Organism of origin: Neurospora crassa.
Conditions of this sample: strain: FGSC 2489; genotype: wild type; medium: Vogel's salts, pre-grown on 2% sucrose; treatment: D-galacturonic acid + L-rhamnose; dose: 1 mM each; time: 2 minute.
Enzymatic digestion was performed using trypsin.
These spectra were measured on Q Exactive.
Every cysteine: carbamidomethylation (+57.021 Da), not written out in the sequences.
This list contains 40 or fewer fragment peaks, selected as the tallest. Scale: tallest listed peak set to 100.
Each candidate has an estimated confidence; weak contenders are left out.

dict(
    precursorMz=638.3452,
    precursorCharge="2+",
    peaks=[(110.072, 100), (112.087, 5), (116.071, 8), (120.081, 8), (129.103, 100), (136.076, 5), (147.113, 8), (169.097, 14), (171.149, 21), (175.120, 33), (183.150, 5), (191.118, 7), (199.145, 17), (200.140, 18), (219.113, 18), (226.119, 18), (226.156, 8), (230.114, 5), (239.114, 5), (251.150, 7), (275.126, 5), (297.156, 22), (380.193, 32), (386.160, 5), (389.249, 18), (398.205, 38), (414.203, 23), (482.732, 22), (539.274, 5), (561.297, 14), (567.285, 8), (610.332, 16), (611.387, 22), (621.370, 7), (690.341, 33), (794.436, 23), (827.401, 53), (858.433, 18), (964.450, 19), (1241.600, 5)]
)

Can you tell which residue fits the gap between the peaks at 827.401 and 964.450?
That is a gap of 137.049, so it matches histidine (H) (residue mass 137.059).

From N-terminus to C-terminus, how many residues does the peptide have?
11 amino acid residues.

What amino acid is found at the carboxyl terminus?
Arginine, symbol R.

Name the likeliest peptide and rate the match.
1) VVIHHEGDTLR - 99%

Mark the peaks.
110.072,imm. H
112.087,imm. R-NH3
171.149,a2
175.120,y1
199.145,b2
251.150,IH internal
275.126,HH internal
389.249,y3
414.203,y7 2+
482.732,y8 2+
539.274,y9 2+
561.297,y5
690.341,y6
827.401,y7
964.450,y8